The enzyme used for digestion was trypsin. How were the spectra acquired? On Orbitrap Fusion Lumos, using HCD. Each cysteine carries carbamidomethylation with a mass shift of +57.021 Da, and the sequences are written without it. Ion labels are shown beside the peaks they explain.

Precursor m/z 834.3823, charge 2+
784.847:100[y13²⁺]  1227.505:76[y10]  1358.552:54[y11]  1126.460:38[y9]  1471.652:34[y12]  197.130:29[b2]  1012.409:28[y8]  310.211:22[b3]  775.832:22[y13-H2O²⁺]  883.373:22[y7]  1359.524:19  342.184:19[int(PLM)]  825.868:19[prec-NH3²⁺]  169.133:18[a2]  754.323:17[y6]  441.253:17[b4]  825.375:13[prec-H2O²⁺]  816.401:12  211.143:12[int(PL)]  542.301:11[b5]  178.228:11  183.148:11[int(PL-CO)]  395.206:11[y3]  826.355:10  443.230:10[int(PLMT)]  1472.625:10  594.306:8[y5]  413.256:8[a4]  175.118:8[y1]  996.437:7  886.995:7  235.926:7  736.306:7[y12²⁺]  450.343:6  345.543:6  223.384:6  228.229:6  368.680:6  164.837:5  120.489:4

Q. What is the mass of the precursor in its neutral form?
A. By the relation M = (m/z − 1.00728) × 2, M is 1666.750 Da.

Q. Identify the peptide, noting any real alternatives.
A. VPLMTNEECQAGYR
Confidence: 0.99

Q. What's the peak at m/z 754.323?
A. m/z 754.323 = y6; the last 6 residues (CQAGYR), charge 1+.

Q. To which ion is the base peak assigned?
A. The ion observed at m/z 784.847 is y13²⁺. It represents the last 13 residues (PLMTNEECQAGYR), charge 2+.

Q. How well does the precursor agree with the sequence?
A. We calculate m/z 834.3794, so the error is +3.4 ppm.

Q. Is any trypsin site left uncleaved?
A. It has none.